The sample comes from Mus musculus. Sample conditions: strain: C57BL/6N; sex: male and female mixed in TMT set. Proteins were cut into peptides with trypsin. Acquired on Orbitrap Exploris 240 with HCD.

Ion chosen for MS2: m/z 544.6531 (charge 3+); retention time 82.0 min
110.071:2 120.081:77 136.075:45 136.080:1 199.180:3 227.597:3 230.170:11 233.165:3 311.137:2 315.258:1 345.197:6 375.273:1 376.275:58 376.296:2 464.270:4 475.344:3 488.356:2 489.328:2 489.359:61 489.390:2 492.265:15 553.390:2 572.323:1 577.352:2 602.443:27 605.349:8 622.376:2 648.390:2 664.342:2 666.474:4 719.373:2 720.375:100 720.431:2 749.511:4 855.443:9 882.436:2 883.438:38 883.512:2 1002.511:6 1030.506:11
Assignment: (tmt)-DFIDYFLIK(tmt) (very high)
Molecular formula: C75[13C]8H124N12[15N]2O19
Precursor error: -0.1 ppm
Share of listed intensity explained: 91%
Bond coverage: 8 of 8
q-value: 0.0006
Neutral mass: 1630.937 Da
Matched peaks:
376.275 → y1
489.359 → y2
602.443 → y3
749.511 → y4
345.197 → b1
492.265 → b2
605.349 → b3
720.375 → b4
883.438 → b5
1030.506 → b6
464.270 → a2
577.352 → a3
855.443 → a5
1002.511 → a6
311.137 → internal YF
120.081 → F immonium
136.075 → Y immonium
230.170 → whole tag